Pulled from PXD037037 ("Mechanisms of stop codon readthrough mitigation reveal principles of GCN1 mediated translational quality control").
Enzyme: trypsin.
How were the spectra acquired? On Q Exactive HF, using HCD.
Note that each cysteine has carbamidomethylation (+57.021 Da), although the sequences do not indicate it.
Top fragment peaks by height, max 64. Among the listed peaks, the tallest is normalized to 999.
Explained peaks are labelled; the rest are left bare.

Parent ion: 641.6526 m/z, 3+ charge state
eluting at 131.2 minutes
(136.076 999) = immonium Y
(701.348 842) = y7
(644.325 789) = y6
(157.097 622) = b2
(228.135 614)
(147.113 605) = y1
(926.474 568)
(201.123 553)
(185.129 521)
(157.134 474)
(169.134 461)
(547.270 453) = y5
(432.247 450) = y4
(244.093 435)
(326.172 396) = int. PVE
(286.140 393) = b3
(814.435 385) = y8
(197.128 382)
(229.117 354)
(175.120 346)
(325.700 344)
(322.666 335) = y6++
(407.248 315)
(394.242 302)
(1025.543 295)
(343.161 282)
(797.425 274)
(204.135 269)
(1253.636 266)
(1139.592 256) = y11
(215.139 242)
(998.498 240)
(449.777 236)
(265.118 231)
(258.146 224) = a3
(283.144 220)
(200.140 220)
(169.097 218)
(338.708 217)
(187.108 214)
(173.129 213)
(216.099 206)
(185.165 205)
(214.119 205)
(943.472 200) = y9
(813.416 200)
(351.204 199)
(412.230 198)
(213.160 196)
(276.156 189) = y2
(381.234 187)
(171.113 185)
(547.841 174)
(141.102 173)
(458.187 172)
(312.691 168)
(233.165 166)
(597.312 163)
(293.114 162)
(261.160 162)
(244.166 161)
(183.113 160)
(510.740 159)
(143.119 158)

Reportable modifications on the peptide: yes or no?
Yes, as follows: deamidation on N14.

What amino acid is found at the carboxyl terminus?
That is lysine (K).

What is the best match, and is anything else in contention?
- GVEYFSTPVELGPN[+0.9840]GVEK (prob. 99%)

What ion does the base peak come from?
Ion: immonium Y. m/z: 136.076. Corresponds to the immonium ion of tyrosine.

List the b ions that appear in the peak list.
b2 and b3.

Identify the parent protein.
Malate dehydrogenase, mitochondrial (mdh-2, O02640, Caenorhabditis elegans), residues 288 to 305.